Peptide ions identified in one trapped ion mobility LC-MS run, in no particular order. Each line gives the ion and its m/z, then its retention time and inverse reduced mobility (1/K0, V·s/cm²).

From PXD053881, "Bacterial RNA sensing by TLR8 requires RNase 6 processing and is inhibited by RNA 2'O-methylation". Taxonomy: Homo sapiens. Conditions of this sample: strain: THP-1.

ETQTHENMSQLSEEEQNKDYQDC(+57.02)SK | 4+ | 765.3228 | 23.5 min | 0.904
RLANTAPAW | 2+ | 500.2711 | 32.3 min | 0.821
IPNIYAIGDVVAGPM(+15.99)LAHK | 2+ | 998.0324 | 77.3 min | 1.257
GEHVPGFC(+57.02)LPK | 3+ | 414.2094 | 43.1 min | 0.761
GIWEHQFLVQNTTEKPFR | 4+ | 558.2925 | 61.9 min | 0.835
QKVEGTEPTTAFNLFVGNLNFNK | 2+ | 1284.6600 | 84.7 min | 1.333
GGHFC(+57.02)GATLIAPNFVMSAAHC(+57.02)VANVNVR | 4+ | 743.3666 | 81.7 min | 1.002
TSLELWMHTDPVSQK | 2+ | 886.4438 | 63.0 min | 1.122
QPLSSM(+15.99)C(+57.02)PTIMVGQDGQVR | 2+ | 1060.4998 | 53.4 min | 1.176
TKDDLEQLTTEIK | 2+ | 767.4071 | 50.6 min | 1.018
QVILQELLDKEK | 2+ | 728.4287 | 66.5 min | 1.046
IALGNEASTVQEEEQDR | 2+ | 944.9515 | 41.4 min | 1.089
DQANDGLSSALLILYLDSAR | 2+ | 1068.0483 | 94.3 min | 1.195
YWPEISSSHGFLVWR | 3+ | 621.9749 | 81.3 min | 0.837
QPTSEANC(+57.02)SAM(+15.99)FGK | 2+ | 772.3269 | 15.2 min | 1.022
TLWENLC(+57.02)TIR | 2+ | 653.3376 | 69.3 min | 0.941
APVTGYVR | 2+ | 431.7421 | 15.3 min | 0.792
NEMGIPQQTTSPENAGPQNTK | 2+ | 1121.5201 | 34.5 min | 1.179
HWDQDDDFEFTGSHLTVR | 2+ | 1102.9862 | 59.2 min | 1.184
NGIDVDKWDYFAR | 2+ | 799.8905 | 68.2 min | 1.070
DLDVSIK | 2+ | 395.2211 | 34.8 min | 0.740
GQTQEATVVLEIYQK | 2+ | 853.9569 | 64.7 min | 1.080
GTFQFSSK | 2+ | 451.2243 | 22.9 min | 0.782
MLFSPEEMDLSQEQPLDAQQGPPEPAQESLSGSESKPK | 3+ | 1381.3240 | 76.7 min | 1.175
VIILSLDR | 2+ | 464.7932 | 57.9 min | 0.822
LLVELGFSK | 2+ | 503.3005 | 68.0 min | 0.845
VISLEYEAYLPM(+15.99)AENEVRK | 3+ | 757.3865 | 72.2 min | 0.996
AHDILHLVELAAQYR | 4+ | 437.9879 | 79.2 min | 0.765
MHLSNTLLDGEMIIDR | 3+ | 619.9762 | 73.1 min | 0.837
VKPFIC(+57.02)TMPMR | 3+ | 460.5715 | 46.7 min | 0.766
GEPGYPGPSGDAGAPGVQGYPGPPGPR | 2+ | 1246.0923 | 53.9 min | 1.214
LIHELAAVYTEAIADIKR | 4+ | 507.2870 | 81.7 min | 0.818
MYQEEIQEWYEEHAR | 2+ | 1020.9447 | 66.9 min | 1.174
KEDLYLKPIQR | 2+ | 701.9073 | 24.9 min | 0.969
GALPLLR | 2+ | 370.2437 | 45.9 min | 0.732
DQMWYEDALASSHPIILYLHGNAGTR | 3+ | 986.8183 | 84.5 min | 1.174
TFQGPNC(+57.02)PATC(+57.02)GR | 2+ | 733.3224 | 18.5 min | 0.962
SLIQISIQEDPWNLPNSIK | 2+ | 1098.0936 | 87.0 min | 1.216
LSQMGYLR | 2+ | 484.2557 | 31.2 min | 0.820
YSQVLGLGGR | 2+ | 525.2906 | 37.4 min | 0.834
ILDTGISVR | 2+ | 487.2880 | 40.3 min | 0.831
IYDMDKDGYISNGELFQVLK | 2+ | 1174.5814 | 80.7 min | 1.283
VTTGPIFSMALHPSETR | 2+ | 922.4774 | 64.5 min | 1.194
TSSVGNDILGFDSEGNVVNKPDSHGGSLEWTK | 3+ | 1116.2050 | 69.2 min | 1.020
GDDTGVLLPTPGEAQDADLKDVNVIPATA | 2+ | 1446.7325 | 83.3 min | 1.386
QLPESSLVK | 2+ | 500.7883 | 29.6 min | 0.843
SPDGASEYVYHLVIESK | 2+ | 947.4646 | 71.7 min | 1.220
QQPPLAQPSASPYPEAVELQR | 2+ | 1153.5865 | 62.4 min | 1.227
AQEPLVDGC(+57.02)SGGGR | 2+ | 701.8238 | 16.9 min | 0.959
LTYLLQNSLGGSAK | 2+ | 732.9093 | 59.2 min | 1.019
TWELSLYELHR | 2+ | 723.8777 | 69.8 min | 1.004
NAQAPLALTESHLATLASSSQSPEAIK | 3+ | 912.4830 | 72.6 min | 1.156
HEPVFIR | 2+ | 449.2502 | 16.4 min | 0.851
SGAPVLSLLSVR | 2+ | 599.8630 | 77.6 min | 0.916
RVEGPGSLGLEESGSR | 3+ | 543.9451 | 28.1 min | 0.785
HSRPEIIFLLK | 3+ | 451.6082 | 54.8 min | 0.810
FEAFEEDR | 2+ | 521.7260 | 29.0 min | 0.835
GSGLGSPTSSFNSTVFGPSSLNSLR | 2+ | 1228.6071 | 79.2 min | 1.268
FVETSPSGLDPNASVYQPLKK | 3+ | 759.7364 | 57.9 min | 0.987
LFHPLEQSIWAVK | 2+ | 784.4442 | 69.0 min | 1.053
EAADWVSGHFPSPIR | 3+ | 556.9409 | 66.5 min | 0.800